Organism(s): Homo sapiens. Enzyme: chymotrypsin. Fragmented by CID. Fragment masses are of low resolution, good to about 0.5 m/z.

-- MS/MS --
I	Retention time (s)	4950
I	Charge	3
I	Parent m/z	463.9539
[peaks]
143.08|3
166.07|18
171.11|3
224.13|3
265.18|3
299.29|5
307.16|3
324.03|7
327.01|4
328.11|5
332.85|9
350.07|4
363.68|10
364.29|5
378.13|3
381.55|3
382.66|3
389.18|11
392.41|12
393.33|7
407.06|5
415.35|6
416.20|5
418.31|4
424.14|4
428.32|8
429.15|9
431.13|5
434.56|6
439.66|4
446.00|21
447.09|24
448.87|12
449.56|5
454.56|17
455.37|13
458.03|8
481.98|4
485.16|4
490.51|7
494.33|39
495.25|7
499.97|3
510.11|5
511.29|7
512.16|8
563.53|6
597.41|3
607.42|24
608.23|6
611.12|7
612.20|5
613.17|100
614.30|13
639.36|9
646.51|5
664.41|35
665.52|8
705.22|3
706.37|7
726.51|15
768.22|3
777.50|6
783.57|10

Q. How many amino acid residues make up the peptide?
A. Its length is 13 residues.

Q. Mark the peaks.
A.
* 166.07 = y1+ +F
* 265.18 = y2+ +V
* 494.33 = y4+ +TK
* 607.42 = y5+ +I
* 664.41 = y6+ +G
* 332.85 = y6++
* 777.50 = y7+ +L
* 389.18 = y7++
* 481.98 = y9++ +GQ
* 428.32 = b4+
* 726.51 = b7+ +GQL
* 363.68 = b7++
* 783.57 = b8+ +G
* 392.41 = b8++
* 448.87 = b9++ +I
* 563.53 = b11++ +TK
* 613.17 = b12++ +V
* 458.03 = precursor-H2O+++
* 495.25 = y4+ isotope
* 608.23 = y5+ isotope
* 665.52 = y6+ isotope

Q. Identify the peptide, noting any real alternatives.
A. KSVLGQLGITKVF
Chance of being right: 99%

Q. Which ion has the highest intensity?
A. Peak at m/z 613.17, assigned b12++: the first 12 residues (KSVLGQLGITKV), charge 2+.

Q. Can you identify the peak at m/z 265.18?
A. That peak, m/z 265.18, is y2+: the last 2 residues (VF), charge 1+.

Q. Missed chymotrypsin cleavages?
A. The count is 2, after L4 and L7.

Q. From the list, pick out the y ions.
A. y1, y2, y4, y5, y6, y7 and y9.